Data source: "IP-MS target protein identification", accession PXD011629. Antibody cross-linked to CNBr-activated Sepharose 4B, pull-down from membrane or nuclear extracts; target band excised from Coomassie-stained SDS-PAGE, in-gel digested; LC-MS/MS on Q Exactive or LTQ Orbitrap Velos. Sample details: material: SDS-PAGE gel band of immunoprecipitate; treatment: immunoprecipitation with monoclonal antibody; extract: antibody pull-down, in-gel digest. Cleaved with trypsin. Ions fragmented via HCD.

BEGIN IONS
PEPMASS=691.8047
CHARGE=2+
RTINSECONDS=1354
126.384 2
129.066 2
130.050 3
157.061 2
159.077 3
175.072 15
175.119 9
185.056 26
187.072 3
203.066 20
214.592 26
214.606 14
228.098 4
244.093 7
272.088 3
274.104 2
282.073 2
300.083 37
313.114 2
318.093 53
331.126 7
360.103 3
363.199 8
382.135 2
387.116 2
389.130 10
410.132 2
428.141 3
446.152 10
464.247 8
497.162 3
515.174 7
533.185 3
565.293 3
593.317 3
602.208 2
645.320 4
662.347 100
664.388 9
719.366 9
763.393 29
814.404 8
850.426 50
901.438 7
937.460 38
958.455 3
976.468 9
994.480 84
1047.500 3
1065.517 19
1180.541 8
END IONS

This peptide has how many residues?
Peptide length = 14 residues.

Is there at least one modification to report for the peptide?
No.

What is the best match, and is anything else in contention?
DSDAGSSTPTTSTR
Estimated confidence: 99%
Could also be: none

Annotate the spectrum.
129.066 -> internal-AG; 159.077 -> internal-DA-CO; 175.072 -> a2+; 175.119 -> y1+; 185.056 -> b2-H2O+; 187.072 -> internal-DA; 203.066 -> b2+; 244.093 -> internal-DAG; 274.104 -> internal-SDA; 300.083 -> b3-H2O+; 318.093 -> b3+; 331.126 -> internal-SDAG; 363.199 -> y3+; 389.130 -> b4+; 428.141 -> b5-H2O+; 446.152 -> b5+; 464.247 -> y4+; 515.174 -> b6-H2O+; 533.185 -> b6+; 565.293 -> y5+; 602.208 -> b7-H2O+; 645.320 -> y6-NH3+; 662.347 -> y6+; 763.393 -> y7+; 850.426 -> y8+; 937.460 -> y9+; 976.468 -> y10-H2O+; 994.480 -> y10+; 1047.500 -> y11-H2O+; 1065.517 -> y11+; 1180.541 -> y12+

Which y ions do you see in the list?
y1, y3, y4, y5, y6, y7, y8, y9, y10, y11 and y12.

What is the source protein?
SWI/SNF-related matrix-associated actin-dependent regulator of chromatin subfamily A member 4 (SMARCA4, P51532, Homo sapiens), residues 1416 to 1429.

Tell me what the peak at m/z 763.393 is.
At m/z 763.393 the ion is y7+, which denotes the last 7 residues (TPTTSTR), charge 1+.